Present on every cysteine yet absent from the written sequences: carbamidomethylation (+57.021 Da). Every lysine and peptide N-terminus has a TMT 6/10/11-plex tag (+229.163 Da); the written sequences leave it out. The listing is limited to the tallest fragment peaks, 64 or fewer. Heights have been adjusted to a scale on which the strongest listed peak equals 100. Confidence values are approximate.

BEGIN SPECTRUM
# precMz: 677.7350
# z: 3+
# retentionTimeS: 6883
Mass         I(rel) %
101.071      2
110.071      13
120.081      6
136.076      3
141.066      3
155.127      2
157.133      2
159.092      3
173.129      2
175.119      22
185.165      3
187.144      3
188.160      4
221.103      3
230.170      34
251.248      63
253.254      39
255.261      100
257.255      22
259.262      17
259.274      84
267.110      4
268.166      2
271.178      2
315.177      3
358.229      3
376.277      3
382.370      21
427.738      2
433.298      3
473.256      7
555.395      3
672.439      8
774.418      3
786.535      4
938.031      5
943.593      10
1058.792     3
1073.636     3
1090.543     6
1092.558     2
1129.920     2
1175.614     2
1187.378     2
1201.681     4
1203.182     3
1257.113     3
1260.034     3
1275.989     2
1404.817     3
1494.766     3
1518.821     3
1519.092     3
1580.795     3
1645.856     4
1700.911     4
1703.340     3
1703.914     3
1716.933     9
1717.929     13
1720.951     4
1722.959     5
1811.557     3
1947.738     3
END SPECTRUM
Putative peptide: QDKEESAIATIVIR (0.90)
Mods: only the fixed ones | Monoisotopic mass: 2030.1777 Da | Matched intensity: 15% | Protein's organism: Mytilus galloprovincialis | Order not fixed by the main ion series: S6-I8, A9-I13
Explained peaks: 175.119: y1; 672.439: y6; 943.593: y9; 1201.681: y11; 358.229: b1; 473.256: b2; 271.178: y2-NH3; 101.071: immonium Q; 230.170: intact tag

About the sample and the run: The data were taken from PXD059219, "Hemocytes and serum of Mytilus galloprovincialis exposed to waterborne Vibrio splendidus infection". Species of origin: Mytilus galloprovincialis. Mediterranean mussels were challenged with waterborne Vibrio splendidus for 24 hours and hemolymph proteomes were compared with unchallenged controls. Hemocytes and serum were analysed separately, each as a TMT 10-plex of 5 control and 5 infected pools, fractionated into 8 high-pH fractions. Conditions of this sample: run type: fraction series; material: hemocytes; tmt mix: 5 control and 5 Vibrio splendidus infected pools; fraction: high pH fraction 4. The peptides result from digestion with trypsin. Acquired on LTQ Orbitrap Elite.